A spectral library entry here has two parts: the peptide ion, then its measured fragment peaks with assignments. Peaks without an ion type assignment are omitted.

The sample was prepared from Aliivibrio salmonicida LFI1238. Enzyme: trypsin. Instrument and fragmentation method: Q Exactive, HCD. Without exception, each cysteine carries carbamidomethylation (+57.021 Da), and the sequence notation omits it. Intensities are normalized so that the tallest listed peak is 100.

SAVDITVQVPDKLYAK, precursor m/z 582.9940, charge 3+
  131.08(100%) a2
  834.47(97%) y7
  159.08(92%) b2
  201.12(68%) y2-NH3
  129.10(52%) y1-H2O
  312.16(38%) int VPD
  143.12(36%) int AV-CO
  136.08(36%) imm Y
  933.54(35%) y8
  147.11(31%) y1
  228.13(30%) int VQ
  329.18(28%) int TVQ
  229.12(27%) int DI
  341.18(26%) int PDK
  631.36(24%) y11++
  187.14(24%) int IT-CO
  330.17(22%) int DIT
  1061.60(22%) y9
  1044.57(22%) y9-NH3
  215.10(21%) int VD
  218.15(20%) y2
  622.39(19%) y5
  258.14(19%) b3
  215.14(18%) int IT
  200.14(18%) y2-H2O
  171.11(17%) int AV
  373.17(17%) b4
  235.11(16%) int YA
  130.09(16%) y1-NH3
  187.11(15%) int VD-CO
  381.21(15%) y3
  617.33(14%) int PDKLY
  454.27(13%) int PDKL
  197.13(12%) int VP
  1160.67(12%) y10
  580.84(12%) y10++
  429.23(12%) int VDIT
  1261.72(11%) y11
  286.14(11%) int AVD
  522.79(10%) y9-NH3++
  687.90(10%) y12++
  494.30(10%) y4
  745.42(10%) y13++
  417.74(10%) y7++
  1043.59(9%) y9-H2O
Est. probability: 0.99

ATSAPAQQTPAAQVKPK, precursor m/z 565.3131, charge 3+
  838.51(100%) y8
  129.10(77%) y1-H2O
  244.17(66%) y2
  682.39(63%) y13++
  242.11(51%) b3-H2O
  173.09(50%) b2
  145.10(48%) a2
  297.16(47%) int PAQ
  419.76(29%) y8++
  939.56(28%) y9
  425.21(25%) int PAQQ
  147.11(24%) y1
  368.19(24%) int APAQ
  372.26(23%) y3
  313.15(23%) b4-H2O
  169.10(23%) int AP
  595.36(22%) int PAAQVK
  467.26(22%) int PAAQV
  526.26(20%) int PAQQT
  589.83(18%) y11-NH3++
  155.08(18%) b2-H2O
  226.16(17%) y2-H2O
  141.10(16%) int AP-CO
  670.42(15%) y6
  1067.62(14%) y10
  673.88(14%) y13-NH3++
  200.10(13%) int AQ
  717.90(11%) y14++
  599.39(11%) y5
  673.39(10%) y13-H2O++
  471.33(10%) y4
  589.34(10%) y11-H2O++
  130.09(10%) y1-NH3
  741.46(10%) y7
  633.86(9%) y12++
  761.42(8%) y15++
  1266.73(8%) y12
  131.08(8%) int SA-CO
  481.24(7%) b6-H2O
  159.08(7%) int SA
  240.13(7%) int APA
  228.17(7%) int VK
  1050.60(7%) y10-NH3
  331.16(7%) b4
  299.17(6%) int AQV
Est. probability: 0.99

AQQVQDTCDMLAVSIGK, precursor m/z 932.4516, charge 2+
  404.25(100%) y4
  328.16(98%) b3
  200.10(86%) b2
  204.13(67%) y2
  574.36(32%) y6
  183.08(32%) b2-NH3
  503.32(32%) y5
  200.14(27%) int QV-CO
  129.10(25%) y1-H2O
  427.23(23%) b4
  228.13(22%) int QV
  311.13(22%) b3-NH3
  317.22(21%) y3
  147.11(18%) y1
  1309.61(18%) y12
  1437.67(17%) y13
  1194.59(13%) y11
  1420.65(12%) y13-NH3
  1093.54(11%) y10
  130.09(11%) y1-NH3
  1536.74(11%) y14
  186.12(10%) y2-H2O
  687.44(10%) y7
  818.48(10%) y8
  399.24(10%) a4
  244.09(9%) int QD
  356.19(9%) int QQV
  257.12(7%) int QQ
  410.20(7%) b4-NH3
  823.90(6%) y15-H2O++
  258.14(6%) int AVS
Est. probability: 0.99

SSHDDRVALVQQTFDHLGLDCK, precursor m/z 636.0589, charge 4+
  307.14(100%) y2
  592.28(44%) y5
  491.24(37%) b9++
  434.70(30%) b8++
  1080.54(22%) b10
  981.47(22%) b9
  705.36(19%) y6
  604.80(16%) b11++
  251.15(16%) int HL
  540.77(15%) b10++
  868.39(13%) b8
  289.13(13%) y2-H2O
  422.17(13%) y3
  253.09(12%) int HD
  593.04(12%) y20++++ 13C2
  290.12(12%) y2-NH3
  842.42(11%) y7
  225.10(11%) int SH
  722.83(10%) y12-NH3++
  592.79(10%) y20++++ 13C
  228.13(10%) int VQ
  957.44(8%) y8
  592.54(8%) y20++++
  1205.56(8%) y10
  185.13(8%) int AL
  349.65(8%) b6++
  427.16(7%) b4
  744.03(7%) y19+++
  421.71(7%) y7++
  953.48(7%) a9
  399.18(6%) b7++
Est. probability: 0.99

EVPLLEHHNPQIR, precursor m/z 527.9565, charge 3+
  201.12(100%) a2
  513.31(61%) y4
  110.07(61%) imm H
  183.15(51%) int PL-CO
  677.37(47%) y11++
  764.42(42%) y6
  572.30(38%) y9++
  628.85(37%) y10++
  627.36(36%) y5
  211.14(33%) int PL
  451.24(32%) y7++
  175.12(25%) y1
  451.92(25%) y11+++
  901.47(15%) y7
  382.71(15%) y6++
  229.12(12%) b2
  590.33(12%) int PLLEH
  211.11(11%) b2-H2O
  453.27(9%) int PLLE
  267.11(9%) int EH
  324.23(8%) int PLL
  380.19(8%) int LEH
  515.76(8%) y8++
  239.11(7%) int EH-CO
  1030.52(7%) y8
  252.11(7%) int HN
  226.12(6%) int PQ
Est. probability: 0.99

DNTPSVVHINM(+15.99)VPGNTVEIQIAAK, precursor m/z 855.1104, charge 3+
  1240.69(100%) y12
  230.08(98%) b2
  772.46(40%) y7
  269.12(36%) int PGN
  331.12(33%) b3
  871.52(28%) y8
  620.85(26%) y12++
  289.19(24%) y3
  643.41(22%) y6
  187.11(22%) int SV
  1323.64(21%) b12
  530.33(20%) y5
  520.29(20%) int PSVVH
  1143.64(19%) y11
  212.07(19%) b2-H2O
  370.17(19%) int PGNT
  402.27(18%) y4
  1223.67(17%) y12-NH3
  972.57(17%) y9
  598.28(17%) int PGNTVE
  633.37(17%) int PSVVHI
  213.05(17%) b2-NH3
  218.15(16%) y2
  242.15(16%) int IQ
  202.08(16%) a2
  604.28(15%) b11-NH3++
  603.78(13%) b11-H2O++
  303.13(11%) a3
  313.11(11%) b3-H2O
Est. probability: 0.99